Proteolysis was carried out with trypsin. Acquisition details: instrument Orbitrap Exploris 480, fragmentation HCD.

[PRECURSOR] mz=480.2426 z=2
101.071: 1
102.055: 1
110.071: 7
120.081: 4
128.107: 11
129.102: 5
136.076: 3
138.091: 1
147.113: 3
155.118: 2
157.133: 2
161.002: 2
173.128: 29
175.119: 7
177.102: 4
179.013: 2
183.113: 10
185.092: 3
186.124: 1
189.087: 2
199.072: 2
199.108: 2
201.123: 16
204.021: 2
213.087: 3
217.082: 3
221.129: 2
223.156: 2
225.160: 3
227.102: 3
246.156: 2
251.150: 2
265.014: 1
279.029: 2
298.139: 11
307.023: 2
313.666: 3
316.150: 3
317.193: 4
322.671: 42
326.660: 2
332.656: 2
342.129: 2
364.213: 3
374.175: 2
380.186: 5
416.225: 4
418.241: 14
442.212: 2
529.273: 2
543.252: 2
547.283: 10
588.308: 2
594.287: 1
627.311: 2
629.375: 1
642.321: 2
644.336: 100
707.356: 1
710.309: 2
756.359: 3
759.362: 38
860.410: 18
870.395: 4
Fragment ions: 644.34 [y6] | 322.67 [y6^2] | 759.36 [y7] | 173.13 [a2] | 860.41 [y8] | 201.12 [b2] | 418.24 [y4] | 298.14 [b3-H2O] | 547.28 [y5] | 183.11 [b2-H2O] | 175.12 [y1] | 380.19 [y7^2] | 317.19 [y3] | 227.10 [internal-PE] | 313.67 [y6-H2O^2] | 217.08 [internal-TD] | 316.15 [b3] | 185.09 [internal-DP-CO] | 213.09 [internal-DP] | 529.27 [y5-H2O] | 246.16 [y2] | 199.11 [internal-PE-CO] | 189.09 [internal-TD-CO] | 627.31 [y6-NH3] | 199.07 [internal-TD-H2O] | 342.13 [internal-DPE] | 102.06 [imm. E]
Sequence: VTDPETAAR
Reliability: 0.99
Modified residues: none
Chemical formula: C39H66N12O16
Calculated mass: 958.4720 Da
Share of listed intensity explained: 77%
Cleavages seen: 8 of 8
Residues the ladder does not order: none